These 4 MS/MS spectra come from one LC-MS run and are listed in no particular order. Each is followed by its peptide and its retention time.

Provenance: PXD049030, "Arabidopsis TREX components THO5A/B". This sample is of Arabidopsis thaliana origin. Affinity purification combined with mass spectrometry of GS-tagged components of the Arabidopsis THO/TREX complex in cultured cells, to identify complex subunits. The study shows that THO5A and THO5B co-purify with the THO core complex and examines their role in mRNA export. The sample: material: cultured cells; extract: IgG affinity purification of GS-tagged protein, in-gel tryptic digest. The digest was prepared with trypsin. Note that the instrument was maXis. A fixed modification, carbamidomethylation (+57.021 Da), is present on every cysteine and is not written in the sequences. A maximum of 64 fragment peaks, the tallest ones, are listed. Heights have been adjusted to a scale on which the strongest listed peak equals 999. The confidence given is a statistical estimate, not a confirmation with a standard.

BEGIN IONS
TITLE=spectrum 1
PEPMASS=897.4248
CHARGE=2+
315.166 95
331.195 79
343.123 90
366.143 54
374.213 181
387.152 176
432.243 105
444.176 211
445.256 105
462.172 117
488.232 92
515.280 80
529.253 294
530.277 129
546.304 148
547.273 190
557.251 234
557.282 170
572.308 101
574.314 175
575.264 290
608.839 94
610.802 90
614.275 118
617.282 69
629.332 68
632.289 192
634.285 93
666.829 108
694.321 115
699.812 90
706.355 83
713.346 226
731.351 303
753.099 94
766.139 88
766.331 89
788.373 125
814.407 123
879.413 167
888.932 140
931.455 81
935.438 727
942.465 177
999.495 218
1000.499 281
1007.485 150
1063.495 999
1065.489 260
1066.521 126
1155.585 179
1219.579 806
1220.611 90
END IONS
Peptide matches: {"SETSGLGVGAGGQM(+15.99)TAAQR": "firm, 99%"}
Assigned peaks: y11 (1063.495); y13 (1219.579); y9 (935.438); b8 (731.351); b6 (575.264); b6-H2O (557.251); b8-H2O (713.346); y11-CH4SO (999.495); b5-H2O (444.176); b7 (632.289); a6 (547.273); y3 (374.213); y13-CH4SO (1155.585); y10-CH4SO (942.465); b4-H2O (387.152); y5 (546.304); b9 (788.373); y8-CH4SO (814.407); b7-H2O (614.275); y14++ (666.829); y4 (445.256); internal SGLG (315.166); y6-CH4SO (629.332)
RT (min): 29.4

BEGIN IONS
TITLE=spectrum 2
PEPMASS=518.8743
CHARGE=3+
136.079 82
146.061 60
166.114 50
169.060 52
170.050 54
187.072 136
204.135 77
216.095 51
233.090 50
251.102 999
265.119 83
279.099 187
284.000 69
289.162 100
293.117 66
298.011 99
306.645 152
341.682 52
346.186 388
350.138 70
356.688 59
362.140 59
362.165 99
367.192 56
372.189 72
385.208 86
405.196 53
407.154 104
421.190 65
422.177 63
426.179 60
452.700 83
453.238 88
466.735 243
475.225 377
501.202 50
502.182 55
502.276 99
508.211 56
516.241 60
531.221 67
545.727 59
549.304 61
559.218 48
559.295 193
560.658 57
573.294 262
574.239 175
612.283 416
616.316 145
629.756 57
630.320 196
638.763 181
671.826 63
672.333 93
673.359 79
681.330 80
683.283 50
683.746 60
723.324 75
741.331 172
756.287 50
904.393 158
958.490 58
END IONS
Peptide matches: {"DYEGGEYEHEGGGR": "firm, 99%"}
Assigned peaks: a2 (251.102); y6 (612.283); y4 (346.186); y5 (475.225); b2 (279.099); y12++ (638.763); y11++ (574.239); y7 (741.331); y8 (904.393); y6++ (306.645); internal EG (187.072); internal YEGG (407.154); y3 (289.162); y7-H2O++ (362.165); y8++ (452.700); y7-H2O (723.324); internal YEG (350.138); y12+++ (426.179); y10++ (545.727); y12-H2O++ (629.756); y9-H2O++ (508.211); internal EG-H2O (169.060); internal EYEH (559.218)
RT (min): 25.4

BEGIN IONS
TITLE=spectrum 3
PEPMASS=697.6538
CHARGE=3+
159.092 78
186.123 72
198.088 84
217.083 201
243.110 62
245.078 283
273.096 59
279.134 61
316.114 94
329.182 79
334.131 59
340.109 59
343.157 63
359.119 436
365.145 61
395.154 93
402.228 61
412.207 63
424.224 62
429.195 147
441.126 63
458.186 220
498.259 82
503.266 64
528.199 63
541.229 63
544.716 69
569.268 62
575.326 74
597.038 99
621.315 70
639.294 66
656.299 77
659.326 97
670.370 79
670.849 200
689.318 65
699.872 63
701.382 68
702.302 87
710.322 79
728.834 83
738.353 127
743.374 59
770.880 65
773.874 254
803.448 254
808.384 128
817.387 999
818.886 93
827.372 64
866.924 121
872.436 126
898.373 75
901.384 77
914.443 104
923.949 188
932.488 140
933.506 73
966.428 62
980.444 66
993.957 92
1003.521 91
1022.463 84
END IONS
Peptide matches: {"DENVSAEDLDAELDKYHK": "firm, 99%"}
Assigned peaks: y14++ (817.387); b3 (359.119); b2 (245.078); y13++ (773.874); y6 (803.448); b4 (458.186); a2 (217.083); y16++ (923.949); internal AEDL (429.195); y7 (932.488); y14-H2O++ (808.384); y12++ (738.353); y15++ (866.924); internal AED (316.114); y8 (1003.521); y4 (575.326); b5-NH3 (528.199); y6++ (402.228)
RT (min): 38.3

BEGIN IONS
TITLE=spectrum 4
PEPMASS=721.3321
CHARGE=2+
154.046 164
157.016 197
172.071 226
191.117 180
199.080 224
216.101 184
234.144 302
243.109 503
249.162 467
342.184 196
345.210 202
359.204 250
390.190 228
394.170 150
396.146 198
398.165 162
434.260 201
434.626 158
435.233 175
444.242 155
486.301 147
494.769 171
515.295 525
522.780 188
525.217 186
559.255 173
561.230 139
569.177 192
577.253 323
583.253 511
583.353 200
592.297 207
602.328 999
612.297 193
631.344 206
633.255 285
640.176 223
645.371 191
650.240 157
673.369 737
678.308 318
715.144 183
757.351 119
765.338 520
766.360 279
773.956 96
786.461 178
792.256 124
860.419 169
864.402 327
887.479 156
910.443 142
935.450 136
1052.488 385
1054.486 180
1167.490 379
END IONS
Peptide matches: {"GNAFSTVSTNNDSK": "firm, 99%"}
Assigned peaks: y7 (765.338); b3 (243.109); y10 (1052.488); y8 (864.402); y5 (577.253); y6 (678.308); y2 (234.144); b2 (172.071); y5-H2O (559.255); b6-NH3 (561.230)
RT (min): 28.3